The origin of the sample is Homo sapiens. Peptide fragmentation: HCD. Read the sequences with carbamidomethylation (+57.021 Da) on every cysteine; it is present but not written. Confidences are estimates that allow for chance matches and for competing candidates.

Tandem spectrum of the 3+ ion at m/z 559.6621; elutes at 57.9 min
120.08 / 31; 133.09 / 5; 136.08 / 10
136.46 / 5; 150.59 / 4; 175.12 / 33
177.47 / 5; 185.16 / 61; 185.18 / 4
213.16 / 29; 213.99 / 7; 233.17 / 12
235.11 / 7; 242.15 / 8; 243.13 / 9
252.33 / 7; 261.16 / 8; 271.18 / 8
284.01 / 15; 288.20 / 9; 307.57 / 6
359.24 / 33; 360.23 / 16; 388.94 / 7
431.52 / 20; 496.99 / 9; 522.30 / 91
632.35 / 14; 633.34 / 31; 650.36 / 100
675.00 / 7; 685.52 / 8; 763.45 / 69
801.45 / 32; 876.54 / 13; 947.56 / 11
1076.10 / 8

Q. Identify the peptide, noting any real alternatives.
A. LVFLEQALIQYALR (confidence 99%)

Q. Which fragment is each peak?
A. [(175.12, "y1"), (288.20, "y2"), (359.24, "y3"), (522.30, "y4"), (650.36, "y5"), (763.45, "y6"), (876.54, "y7"), (947.56, "y8"), (213.16, "b2"), (360.23, "b3"), (801.45, "b7"), (271.18, "y2-NH3"), (633.34, "y5-NH3"), (185.16, "a2"), (233.17, "int(FL-CO)"), (235.11, "int(YA)"), (242.15, "int(IQ)"), (243.13, "int(LE)"), (261.16, "int(FL)"), (120.08, "imm F"), (136.08, "imm Y")]

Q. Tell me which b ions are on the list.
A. b2, b3 and b7.

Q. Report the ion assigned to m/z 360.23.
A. The peak at m/z 360.23 is assigned to b3, which represents the first 3 residues (LVF), charge 1+.

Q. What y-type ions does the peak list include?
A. y1, y2, y3, y4, y5, y6, y7 and y8.